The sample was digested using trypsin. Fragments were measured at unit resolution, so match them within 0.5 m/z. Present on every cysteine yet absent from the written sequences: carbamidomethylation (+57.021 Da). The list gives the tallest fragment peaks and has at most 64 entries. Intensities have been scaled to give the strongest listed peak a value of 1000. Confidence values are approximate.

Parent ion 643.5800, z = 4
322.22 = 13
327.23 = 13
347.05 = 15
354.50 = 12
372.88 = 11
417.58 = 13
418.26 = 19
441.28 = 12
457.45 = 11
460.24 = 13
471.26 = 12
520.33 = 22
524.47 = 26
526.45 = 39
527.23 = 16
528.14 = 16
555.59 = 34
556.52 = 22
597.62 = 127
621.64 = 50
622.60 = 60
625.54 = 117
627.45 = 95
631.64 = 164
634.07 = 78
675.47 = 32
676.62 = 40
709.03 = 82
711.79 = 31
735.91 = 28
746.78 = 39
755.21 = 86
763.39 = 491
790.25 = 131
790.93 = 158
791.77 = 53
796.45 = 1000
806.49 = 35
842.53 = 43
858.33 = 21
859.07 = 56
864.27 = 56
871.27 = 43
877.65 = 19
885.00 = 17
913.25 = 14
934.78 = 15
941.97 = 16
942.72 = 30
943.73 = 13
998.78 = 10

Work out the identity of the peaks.
y4 = 520.33; y18+++ = 709.03; b14++ = 755.21; y19+++ = 763.39

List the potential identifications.
#1 AIVYENGPHVTTPEWMLLPMHK(+8) | 99%

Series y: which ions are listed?
y4, y18 and y19.

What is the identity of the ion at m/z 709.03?
That's y18+++ at m/z 709.03, in other words the last 18 residues (ENGPHVTTPEWMLLPMHK), charge 3+.